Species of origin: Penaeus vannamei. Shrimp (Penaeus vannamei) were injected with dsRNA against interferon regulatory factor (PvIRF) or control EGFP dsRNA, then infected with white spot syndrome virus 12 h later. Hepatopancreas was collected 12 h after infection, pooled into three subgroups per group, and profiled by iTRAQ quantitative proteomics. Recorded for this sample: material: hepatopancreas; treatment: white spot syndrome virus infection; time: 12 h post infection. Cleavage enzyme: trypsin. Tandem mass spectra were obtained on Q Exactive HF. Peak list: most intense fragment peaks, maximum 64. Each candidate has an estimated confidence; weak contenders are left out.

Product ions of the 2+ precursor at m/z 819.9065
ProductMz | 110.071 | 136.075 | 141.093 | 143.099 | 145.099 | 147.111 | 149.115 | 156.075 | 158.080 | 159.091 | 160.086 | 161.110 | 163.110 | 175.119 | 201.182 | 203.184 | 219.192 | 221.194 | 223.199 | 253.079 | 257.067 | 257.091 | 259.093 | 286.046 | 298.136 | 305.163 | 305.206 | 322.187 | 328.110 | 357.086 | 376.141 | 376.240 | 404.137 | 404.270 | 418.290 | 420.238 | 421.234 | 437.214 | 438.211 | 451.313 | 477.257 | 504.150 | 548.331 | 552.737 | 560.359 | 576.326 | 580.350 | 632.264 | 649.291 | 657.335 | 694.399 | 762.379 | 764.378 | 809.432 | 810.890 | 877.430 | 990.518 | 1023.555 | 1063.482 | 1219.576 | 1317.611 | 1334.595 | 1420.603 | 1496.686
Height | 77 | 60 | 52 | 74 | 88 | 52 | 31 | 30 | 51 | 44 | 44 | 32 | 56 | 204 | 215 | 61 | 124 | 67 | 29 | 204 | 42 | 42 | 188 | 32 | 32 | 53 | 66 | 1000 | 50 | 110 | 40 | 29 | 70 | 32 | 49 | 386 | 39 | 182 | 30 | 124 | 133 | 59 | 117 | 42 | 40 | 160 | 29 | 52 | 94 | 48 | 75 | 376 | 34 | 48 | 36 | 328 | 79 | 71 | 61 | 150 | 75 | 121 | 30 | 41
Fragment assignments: 175.119 -> y1 +R, 322.187 -> y2 +F, 437.214 -> y3 +D, 649.291 -> y5 +PD, 762.379 -> y6 +L, 1063.482 -> y8 +WD, 1219.576 -> y10 +GV, 420.238 -> b1 +(itraq8)-D, 477.257 -> b2 +G, 576.326 -> b3 +V, 877.430 -> b5 +WD, 990.518 -> b6 +L, 1317.611 -> b9 +PDD, 305.163 -> y2-NH3, 632.264 -> y5-NH3, 548.331 -> a3, 810.890 -> precursor-H2O++, 328.110 -> internal PDD, 159.091 -> imm W
Candidates:
- (itraq8)-DGVWDLPDDFR	99%
Error: -0.5 ppm
Protein: Putative fibrillin-1 (C7M84_010259, A0A423T4J2)
Taxon: Penaeus vannamei
Neutral mass: 1637.798 Da